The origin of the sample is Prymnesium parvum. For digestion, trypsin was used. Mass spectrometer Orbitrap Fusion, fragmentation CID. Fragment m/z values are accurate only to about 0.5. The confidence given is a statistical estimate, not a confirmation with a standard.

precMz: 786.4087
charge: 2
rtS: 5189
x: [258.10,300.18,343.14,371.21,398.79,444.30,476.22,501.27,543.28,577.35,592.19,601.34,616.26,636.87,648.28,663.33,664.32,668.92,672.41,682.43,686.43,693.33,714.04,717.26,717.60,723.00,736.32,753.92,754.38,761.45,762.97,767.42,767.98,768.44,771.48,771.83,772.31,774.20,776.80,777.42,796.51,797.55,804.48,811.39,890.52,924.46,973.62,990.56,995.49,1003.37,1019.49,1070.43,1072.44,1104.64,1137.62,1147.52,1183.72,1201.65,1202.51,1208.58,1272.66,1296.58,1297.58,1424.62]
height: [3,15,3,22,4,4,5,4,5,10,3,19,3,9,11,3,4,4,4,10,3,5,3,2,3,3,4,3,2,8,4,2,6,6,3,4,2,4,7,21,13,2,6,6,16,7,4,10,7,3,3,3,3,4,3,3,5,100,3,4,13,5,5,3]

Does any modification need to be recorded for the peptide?
No, none to report.

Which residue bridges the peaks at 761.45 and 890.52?
A residue mass of 129.04, that of glutamate (E), matches the observed gap of 129.07.

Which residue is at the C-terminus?
Residue: lysine (K).

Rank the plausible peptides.
1. ADIAPTLEIATDDVK	99%

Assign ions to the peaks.
1201.65 -> y11; 371.21 -> b4; 777.42 -> precursor-H2O++; 601.34 -> y11++; 890.52 -> y8; 300.18 -> b3; 1272.66 -> y12; 648.28 -> y6; 682.43 -> b7; 577.35 -> y5; 636.87 -> y12++; 761.45 -> y7; 924.46 -> b9; 995.49 -> b10; 811.39 -> b8; 476.22 -> y4; 664.32 -> b7-H2O; 1104.64 -> y10; 1202.51 -> y11 iso1

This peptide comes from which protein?
Fe-S cluster assembly protein SufD (AB1Y20_007775, A0AB34IRW6), residues 406 to 420.

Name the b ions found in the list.
b3, b4, b7, b8, b9 and b10.

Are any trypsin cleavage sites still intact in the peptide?
None present.

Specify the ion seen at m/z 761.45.
The signal at m/z 761.45 is annotated y7: the last 7 residues (IATDDVK), charge 1+.